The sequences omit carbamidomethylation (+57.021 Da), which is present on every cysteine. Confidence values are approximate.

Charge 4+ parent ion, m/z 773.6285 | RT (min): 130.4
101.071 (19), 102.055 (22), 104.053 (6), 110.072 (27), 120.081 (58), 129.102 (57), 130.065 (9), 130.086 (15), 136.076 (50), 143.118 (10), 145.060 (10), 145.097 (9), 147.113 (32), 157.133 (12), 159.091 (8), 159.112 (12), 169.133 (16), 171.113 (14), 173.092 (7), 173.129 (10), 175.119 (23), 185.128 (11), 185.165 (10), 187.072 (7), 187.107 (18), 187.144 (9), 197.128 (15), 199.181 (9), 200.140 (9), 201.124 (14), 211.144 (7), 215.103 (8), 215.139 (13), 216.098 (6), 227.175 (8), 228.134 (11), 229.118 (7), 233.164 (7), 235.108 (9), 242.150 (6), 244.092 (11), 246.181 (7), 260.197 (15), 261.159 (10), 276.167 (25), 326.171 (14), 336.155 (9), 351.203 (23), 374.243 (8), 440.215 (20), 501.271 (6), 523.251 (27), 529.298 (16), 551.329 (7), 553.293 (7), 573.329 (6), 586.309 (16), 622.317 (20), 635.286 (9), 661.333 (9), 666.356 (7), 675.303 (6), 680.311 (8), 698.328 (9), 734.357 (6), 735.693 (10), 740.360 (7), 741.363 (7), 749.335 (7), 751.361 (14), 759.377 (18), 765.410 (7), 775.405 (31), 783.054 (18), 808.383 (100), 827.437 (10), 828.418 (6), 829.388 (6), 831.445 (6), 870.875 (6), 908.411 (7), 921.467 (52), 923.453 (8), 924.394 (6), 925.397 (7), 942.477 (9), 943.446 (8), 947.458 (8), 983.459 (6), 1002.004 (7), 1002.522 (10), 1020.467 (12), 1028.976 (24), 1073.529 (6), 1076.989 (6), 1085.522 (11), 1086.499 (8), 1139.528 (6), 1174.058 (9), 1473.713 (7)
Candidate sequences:
#1 GSNTCEVHFENTKIPVENILGEVGDGFK selected as M+1 [0.90]
Theoretical neutral mass: 3089.4764 Da | Intensity explained: 40% | Source protein: Complex I assembly factor ACAD9, mitochondrial (ACAD9, Q9H845) | Measured neutral mass: 3090.485 Da (M+1 peak) | Residues whose order the peaks leave open: G1-S2, N3-N18, G24-D25, G26-F27
Interpreted peaks:
- imm E, 102.055
- imm H, 110.072
- imm F, 120.081
- y1-H2O, 129.102
- y1-NH3, 130.086
- b2, 145.060
- y1, 147.113
- int(PVE), 326.171
- y3, 351.203
- int(PVEN), 440.215
- y5, 523.251
- y6, 622.317
- y7, 751.361
- y8, 808.383
- y9, 921.467
- b18-NH3^2+, 1020.467
- b18^2+, 1028.976
- b19-NH3^2+, 1076.989
- b19^2+, 1085.522
- y26^2+, 1473.713

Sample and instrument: The sample was prepared from Homo sapiens. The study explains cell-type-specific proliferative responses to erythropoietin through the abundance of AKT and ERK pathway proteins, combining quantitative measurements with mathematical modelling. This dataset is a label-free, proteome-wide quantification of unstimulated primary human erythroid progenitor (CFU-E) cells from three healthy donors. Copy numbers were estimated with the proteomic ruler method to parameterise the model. Experimental condition: strain: primary erythroid progenitor (CFU-E) cells; material: whole cell lysate; clinical group: healthy donor; treatment: unstimulated, growth factor deprived; method: label-free LC-MS/MS, Q Exactive. Digestion of the proteins employed trypsin. How were the ions fragmented? By HCD.